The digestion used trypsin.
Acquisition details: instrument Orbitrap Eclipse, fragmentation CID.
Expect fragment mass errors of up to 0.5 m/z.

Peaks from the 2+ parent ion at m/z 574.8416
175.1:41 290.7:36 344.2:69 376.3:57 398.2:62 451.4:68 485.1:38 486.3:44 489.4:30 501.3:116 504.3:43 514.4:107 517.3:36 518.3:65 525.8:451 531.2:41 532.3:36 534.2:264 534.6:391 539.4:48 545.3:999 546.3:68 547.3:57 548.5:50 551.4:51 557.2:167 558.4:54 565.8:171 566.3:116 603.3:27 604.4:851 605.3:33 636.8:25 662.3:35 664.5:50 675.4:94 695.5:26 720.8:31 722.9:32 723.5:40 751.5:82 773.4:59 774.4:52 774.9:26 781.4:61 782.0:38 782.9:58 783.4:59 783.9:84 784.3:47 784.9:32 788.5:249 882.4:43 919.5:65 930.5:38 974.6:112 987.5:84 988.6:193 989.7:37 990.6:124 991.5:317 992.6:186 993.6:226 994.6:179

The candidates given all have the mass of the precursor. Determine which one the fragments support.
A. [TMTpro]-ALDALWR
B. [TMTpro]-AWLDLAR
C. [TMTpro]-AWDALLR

(A)
Matched b and y ions stand at 9 for A, 5 for B and 4 for C.

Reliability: secure
Peak annotations: 175.1 is y1 +R; 545.3 is y4 +ALW; 773.4 is y6 +LD; 376.3 is b1 +[TMTpro]-A; 489.4 is b2 +L; 604.4 is b3 +D; 675.4 is b4 +A; 788.5 is b5 +L; 974.6 is b6 +W; 344.2 is y2-NH3; 565.8 is p-H2O(2+); 546.3 is y4 13C; 605.3 is b3 13C